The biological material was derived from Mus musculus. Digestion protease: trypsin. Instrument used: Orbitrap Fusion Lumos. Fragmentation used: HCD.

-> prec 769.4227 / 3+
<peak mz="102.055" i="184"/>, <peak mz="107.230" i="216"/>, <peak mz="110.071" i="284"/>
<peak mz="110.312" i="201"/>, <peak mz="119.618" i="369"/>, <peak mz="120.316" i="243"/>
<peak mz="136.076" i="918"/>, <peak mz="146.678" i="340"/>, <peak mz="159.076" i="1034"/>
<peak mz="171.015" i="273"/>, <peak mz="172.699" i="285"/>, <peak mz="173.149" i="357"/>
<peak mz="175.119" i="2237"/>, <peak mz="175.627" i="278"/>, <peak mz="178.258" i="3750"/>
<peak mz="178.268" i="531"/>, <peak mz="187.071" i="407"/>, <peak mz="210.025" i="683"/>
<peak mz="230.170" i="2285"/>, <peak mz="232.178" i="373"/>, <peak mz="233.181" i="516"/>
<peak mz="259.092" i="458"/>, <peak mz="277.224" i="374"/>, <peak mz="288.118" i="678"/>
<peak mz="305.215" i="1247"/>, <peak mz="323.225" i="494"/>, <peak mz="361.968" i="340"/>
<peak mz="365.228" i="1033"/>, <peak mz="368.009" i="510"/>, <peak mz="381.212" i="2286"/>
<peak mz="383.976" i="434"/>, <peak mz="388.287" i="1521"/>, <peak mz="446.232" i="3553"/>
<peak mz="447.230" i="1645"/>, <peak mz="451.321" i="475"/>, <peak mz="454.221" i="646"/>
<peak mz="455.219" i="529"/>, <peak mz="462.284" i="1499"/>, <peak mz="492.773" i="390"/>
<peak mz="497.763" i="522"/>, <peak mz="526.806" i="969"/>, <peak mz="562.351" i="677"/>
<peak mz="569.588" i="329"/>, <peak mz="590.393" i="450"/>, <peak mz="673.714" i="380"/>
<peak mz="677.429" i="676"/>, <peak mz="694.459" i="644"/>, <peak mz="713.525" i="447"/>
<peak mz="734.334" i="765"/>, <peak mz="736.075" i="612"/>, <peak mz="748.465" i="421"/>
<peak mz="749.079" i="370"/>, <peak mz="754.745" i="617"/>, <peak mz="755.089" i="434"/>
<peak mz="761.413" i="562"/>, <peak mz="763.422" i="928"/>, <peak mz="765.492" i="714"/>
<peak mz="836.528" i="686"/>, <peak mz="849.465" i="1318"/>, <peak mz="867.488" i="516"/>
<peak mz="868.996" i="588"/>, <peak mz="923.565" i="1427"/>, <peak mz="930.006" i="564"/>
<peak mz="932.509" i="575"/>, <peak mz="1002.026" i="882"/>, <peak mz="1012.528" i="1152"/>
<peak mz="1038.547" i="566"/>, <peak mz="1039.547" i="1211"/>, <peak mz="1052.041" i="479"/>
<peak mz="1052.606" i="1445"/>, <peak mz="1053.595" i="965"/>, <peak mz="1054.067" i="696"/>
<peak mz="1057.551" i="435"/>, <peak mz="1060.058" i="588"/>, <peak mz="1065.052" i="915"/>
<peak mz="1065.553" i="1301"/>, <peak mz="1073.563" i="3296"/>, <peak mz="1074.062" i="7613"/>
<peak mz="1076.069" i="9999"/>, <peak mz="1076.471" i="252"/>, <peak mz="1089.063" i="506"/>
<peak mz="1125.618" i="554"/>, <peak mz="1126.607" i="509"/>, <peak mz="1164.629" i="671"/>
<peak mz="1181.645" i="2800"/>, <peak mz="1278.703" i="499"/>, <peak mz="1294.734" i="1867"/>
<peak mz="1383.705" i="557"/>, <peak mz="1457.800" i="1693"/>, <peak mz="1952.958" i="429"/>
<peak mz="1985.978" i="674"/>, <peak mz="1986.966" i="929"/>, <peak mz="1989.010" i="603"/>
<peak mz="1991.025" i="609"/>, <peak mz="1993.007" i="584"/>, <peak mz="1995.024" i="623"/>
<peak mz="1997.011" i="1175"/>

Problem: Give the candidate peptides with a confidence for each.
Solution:
- TGEEK(tmtpro)YIEESAASK(tmtpro)R (prob. 99%)

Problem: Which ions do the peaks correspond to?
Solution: imm E 102.055, imm Y 136.076, b2 159.076, y1 175.119, b3 288.118, cleaved tag 305.215, y6^2+ 462.284, b6-H2O^2+ 497.763, y7^2+ 526.806, y2-NH3 590.393, y12^3+ 673.714, y3-NH3 677.429, y3 694.459, y4-NH3 748.465, p-H2O^3+ 763.422, y4 765.492, y5 836.528, b5 849.465, y6 923.565, b6 1012.528, y7 1052.606, b7 1125.618, y8-NH3 1164.629, y8 1181.645, y9 1294.734, b9 1383.705, y10 1457.800